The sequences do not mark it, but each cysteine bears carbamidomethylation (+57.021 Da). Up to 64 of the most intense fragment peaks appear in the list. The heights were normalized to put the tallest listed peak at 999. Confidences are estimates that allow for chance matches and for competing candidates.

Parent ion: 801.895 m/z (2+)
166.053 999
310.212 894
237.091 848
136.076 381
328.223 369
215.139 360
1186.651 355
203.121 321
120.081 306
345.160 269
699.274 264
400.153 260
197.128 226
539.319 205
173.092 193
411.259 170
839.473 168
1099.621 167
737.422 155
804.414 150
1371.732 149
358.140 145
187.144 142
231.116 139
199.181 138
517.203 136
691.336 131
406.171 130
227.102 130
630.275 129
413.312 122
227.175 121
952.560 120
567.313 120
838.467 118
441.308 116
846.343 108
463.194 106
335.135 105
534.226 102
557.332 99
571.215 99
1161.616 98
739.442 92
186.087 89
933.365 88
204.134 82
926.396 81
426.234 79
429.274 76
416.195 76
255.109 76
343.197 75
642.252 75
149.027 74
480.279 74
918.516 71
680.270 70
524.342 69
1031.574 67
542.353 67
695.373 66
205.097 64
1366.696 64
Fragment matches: 166.05 y1; 237.09 y2; 400.15 y3; 571.22 y5; 642.25 y6; 699.27 y7; 846.34 y8; 933.37 y9; 215.14 b2; 328.22 b3; 441.31 b4; 542.35 b5; 1366.70 b14; 173.09 y2-CH4SO; 197.13 b2-H2O; 310.21 b3-H2O; 524.34 b5-H2O; 739.44 b8-H2O; 187.14 a2; 413.31 a4; 186.09 internal GAG; 199.18 internal II-CO; 205.10 internal FG; 227.18 internal II; 335.14 internal GNY; 343.20 internal ITGA; 406.17 internal AGNY; 120.08 imm. F; 136.08 imm. Y
Suggested sequence: ITIITGASFGAGNYAM(ox) (confidence 99%)
Modified residues: oxidation on M16 | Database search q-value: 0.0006 | Specificity: one end was not made by the enzyme | Residues the ladder does not order: I1-T2, G6-A7, G12-N13

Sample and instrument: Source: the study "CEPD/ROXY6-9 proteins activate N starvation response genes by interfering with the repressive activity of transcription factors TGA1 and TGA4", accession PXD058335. Sample origin: Arabidopsis thaliana. The sample: strain: Col-0; material: root; treatment: biotin 150 µM, 1 h; extract: streptavidin pull-down of biotinylated proteins. Protease for the digest: trypsin. MS/MS acquired on Q Exactive HF. Peaks come from MaxQuant's processed lists, in which most multiply charged fragments are given as 1+.